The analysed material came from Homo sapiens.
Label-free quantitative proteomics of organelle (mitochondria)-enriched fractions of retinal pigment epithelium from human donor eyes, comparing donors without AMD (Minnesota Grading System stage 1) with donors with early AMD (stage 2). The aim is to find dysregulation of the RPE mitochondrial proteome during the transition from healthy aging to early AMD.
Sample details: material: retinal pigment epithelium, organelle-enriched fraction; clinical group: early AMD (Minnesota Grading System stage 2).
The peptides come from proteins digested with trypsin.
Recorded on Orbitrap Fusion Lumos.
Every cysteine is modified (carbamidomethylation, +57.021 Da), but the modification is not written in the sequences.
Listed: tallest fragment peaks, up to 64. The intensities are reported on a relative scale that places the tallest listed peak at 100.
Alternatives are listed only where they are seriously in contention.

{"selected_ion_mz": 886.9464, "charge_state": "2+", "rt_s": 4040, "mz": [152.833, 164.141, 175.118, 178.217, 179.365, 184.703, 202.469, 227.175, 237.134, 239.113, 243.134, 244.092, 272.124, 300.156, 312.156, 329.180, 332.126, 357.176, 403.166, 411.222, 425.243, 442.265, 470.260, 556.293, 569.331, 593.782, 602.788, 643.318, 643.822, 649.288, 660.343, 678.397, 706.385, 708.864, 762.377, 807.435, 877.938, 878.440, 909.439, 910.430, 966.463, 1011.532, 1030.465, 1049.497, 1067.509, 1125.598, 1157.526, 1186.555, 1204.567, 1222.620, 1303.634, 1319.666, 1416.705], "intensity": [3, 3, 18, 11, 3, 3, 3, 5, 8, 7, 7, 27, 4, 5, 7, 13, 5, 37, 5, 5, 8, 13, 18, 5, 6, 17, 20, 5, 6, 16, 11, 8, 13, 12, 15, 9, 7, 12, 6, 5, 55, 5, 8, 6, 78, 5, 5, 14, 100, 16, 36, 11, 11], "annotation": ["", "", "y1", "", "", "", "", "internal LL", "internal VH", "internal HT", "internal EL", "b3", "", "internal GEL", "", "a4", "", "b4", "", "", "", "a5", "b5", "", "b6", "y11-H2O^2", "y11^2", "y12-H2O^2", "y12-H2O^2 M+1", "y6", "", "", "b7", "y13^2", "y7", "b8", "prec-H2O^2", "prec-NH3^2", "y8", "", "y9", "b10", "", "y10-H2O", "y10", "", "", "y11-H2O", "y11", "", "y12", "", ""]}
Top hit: GGELLVHTGFLGSSQDR
Estimated probability: 0.99
Modifications: none
Monoisotopic mass: 1771.8853 Da
From protein: Type-1 angiotensin II receptor-associated protein (AGTRAP, Q6RW13)
Organism: Homo sapiens